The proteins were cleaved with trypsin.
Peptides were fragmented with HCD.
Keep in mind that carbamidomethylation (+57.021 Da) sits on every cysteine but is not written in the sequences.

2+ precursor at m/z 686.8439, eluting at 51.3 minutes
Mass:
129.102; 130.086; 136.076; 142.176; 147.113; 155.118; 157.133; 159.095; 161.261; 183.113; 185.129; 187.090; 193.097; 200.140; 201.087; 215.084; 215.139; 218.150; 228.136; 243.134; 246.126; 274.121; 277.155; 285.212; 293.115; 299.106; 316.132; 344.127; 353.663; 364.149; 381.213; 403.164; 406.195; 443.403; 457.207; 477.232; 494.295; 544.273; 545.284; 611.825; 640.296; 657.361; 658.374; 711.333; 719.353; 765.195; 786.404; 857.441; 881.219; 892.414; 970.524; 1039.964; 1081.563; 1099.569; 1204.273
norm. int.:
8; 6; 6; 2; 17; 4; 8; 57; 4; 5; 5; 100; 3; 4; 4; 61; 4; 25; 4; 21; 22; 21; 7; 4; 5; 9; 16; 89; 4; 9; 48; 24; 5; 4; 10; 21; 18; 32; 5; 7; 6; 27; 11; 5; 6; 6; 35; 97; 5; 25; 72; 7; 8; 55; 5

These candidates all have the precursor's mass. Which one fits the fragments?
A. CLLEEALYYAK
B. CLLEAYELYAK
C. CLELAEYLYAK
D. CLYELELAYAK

CLELAEYLYAK, listed as C. b and y ion matches: 8 for A, 8 for B, 11 for C and 5 for D.

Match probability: 99%
Ion assignments: {"y7": 857.441, "y8": 970.524, "y9": 1099.569, "y3": 381.213, "y6": 786.404, "y5": 657.361, "y2": 218.150, "b3": 403.164, "a2": 246.126, "internal-LE": 243.134, "b2": 274.121, "internal-LAEY": 477.232, "y4": 494.295, "y1": 147.113, "internal-AEY": 364.149, "internal-LA-CO": 157.133, "y1-H2O": 129.102, "y9-H2O": 1081.563, "internal-YL": 277.155, "y1-NH3": 130.086, "imm Y": 136.076, "internal-LA": 185.129, "internal-EY": 293.115, "internal-EYL": 406.195, "internal-LE-CO": 215.139, "internal-AE": 201.087, "y2-H2O": 200.140}